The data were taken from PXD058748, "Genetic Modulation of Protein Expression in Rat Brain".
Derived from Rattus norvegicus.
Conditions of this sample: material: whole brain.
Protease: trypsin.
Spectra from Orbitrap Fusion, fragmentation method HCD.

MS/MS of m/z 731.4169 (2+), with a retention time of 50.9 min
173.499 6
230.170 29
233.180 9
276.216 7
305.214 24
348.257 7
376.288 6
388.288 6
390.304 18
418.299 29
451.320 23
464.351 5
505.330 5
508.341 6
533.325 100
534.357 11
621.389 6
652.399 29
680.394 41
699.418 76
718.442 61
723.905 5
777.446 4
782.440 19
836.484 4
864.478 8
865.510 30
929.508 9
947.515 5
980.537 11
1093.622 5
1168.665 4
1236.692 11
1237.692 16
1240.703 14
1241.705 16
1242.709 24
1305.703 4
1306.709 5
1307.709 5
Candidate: [TMTpro]-LDFPSM[Oxidation]K[TMTpro]
Match confidence: very high, 99%
Modified residues: a TMTpro tag on the N-terminus, oxidation on M6 and a TMTpro tag on K7; Matched intensity: 73%; Protein: Lactoylglutathione lyase (Glo1, Q6P7Q4); Protein's organism: Rattus norvegicus; Observed mass: 1460.819 Da
Explained peaks: 451.320 y1+; 782.440 y4+; 929.508 y5+; 418.299 b1+; 533.325 b2+; 680.394 b3+; 777.446 b4+; 864.478 b5+; 534.357 y2-CH4SO+; 621.389 y3-CH4SO+; 718.442 y4-CH4SO+; 865.510 y5-CH4SO+; 980.537 y6-CH4SO+; 947.515 b6-CH4SO+; 390.304 a1+; 505.330 a2+; 652.399 a3+; 836.484 a5+; 699.418 parent-CH4SO++; 305.214 intact tag